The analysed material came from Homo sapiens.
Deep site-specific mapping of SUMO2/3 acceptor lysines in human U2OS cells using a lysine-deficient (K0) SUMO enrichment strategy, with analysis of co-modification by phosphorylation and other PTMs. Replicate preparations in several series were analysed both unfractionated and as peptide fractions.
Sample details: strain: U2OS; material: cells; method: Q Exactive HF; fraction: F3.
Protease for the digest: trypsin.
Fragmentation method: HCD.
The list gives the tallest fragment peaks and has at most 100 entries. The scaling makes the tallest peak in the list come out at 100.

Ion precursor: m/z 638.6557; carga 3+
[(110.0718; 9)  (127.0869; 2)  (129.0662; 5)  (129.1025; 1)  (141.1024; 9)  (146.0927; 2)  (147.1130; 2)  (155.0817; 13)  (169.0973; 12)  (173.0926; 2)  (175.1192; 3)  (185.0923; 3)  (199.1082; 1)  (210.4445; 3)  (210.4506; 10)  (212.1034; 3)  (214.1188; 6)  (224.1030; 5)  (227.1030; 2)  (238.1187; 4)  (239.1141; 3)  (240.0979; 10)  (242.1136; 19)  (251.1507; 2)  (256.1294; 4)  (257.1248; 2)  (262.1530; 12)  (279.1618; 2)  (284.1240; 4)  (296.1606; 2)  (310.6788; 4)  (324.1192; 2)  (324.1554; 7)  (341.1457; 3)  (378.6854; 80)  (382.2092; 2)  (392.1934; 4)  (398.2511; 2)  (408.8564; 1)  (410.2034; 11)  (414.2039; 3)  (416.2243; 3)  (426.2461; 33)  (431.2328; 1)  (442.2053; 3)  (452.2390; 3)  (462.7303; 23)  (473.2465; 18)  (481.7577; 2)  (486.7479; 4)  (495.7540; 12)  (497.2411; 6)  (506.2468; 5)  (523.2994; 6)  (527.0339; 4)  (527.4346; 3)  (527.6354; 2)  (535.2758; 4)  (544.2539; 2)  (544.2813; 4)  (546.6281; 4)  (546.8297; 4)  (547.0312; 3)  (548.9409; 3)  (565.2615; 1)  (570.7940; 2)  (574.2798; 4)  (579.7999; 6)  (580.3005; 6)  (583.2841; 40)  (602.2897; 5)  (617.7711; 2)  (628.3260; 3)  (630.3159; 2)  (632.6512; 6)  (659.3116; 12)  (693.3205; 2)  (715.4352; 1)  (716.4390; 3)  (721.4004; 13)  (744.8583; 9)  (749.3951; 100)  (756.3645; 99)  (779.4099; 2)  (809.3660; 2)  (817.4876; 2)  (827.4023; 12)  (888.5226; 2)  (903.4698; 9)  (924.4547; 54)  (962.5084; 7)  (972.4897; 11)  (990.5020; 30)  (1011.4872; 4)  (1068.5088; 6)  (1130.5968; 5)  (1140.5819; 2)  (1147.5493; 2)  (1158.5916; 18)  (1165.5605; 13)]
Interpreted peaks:
internal-PG-CO	127.0869
internal-PA-CO	141.1024
internal-PG	155.0817
internal-PA	169.0973
y1	175.1192
internal-SP	185.0923
internal-TP	199.1082
internal-PGS-H2O	224.1030
internal-PE	227.1030
internal-SPA-H2O	238.1187
internal-PGS	242.1136
internal-SPA	256.1294
b5^2+	262.1530
internal-EPG	284.1240
b6^2+	310.6788
internal-PPE	324.1554
internal-PGEG	341.1457
y8^2+	378.6854
a4	398.2511
internal-PGSPA	410.2034
y9^2+	414.2039
y4	416.2243
b4	426.2461
b9^2+	452.2390
y10^2+	462.7303
y5	473.2465
b10-H2O^2+	486.7479
b10^2+	495.7540
y11-H2O^2+	497.2411
y11^2+	506.2468
b5	523.2994
b11-H2O^2+	535.2758
b11^2+	544.2813
internal-PPEPGS	565.2615
b12-H2O^2+	570.7940
y13-H2O^2+	574.2798
b12^2+	579.7999
b12^2+ iso1	580.3005
y13^2+	583.2841
y6	602.2897
b13^2+	628.3260
precursor-H2O^3+	632.6512
y7	659.3116
a7	721.4004
y16^2+	744.8583
b7	749.3951
y8	756.3645
y9	827.4023
b9	903.4698
y10	924.4547
a10	962.5084
b10-H2O	972.4897
b10	990.5020
y11	1011.4872
y12	1068.5088
a12	1130.5968
b12-H2O	1140.5819
y13-H2O	1147.5493
b12	1158.5916
y13	1165.5605
Proposed peptide: RTPAPPEPGSPAPGEGPSGR
ID confidence: confident, 99%
Other possibilities: n/a
Mods: none; Share of listed intensity explained: 87%; Taxon: Homo sapiens; Residues whose order the peaks leave open: R1-A4, P17-G19